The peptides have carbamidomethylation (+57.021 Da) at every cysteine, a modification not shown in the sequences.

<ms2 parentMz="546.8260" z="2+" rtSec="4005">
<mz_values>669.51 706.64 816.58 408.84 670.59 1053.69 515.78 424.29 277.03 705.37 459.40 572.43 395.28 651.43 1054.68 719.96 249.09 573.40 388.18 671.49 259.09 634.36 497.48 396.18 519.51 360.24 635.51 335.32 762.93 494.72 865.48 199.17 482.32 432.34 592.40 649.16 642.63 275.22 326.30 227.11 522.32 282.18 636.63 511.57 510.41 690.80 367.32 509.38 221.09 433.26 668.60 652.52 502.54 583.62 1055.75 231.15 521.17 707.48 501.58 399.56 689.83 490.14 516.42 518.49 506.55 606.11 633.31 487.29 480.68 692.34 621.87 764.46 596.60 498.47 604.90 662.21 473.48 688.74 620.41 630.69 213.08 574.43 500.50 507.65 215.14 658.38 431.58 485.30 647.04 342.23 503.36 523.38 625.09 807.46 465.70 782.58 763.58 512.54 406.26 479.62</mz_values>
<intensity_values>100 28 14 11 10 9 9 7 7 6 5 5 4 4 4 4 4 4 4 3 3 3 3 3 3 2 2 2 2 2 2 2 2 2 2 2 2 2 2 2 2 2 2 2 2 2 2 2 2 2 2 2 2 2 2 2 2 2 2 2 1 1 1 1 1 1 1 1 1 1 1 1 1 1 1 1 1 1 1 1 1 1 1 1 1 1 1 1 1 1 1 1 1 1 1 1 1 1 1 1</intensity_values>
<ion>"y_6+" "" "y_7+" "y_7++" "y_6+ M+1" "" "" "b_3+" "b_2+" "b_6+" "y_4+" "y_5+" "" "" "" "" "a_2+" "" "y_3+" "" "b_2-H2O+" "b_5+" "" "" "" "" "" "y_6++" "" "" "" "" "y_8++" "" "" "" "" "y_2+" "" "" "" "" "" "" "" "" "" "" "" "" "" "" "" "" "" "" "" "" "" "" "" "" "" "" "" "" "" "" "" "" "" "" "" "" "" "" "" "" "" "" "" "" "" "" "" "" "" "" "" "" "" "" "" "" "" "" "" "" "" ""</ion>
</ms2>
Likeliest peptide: (fo)-TFFPLALKK
How sure: moderate
Other contenders: T(fo)FFPLALKK - very weak

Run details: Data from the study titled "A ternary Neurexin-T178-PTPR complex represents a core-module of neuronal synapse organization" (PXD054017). Species listed for the study: Mus musculus and Rattus norvegicus. Conditions of this sample: material: brain membrane fraction; treatment: affinity purification with anti-GBRG2; method: Orbitrap Elite, CID top10. Digested with trypsin. Fragment tolerance: 0.5 m/z.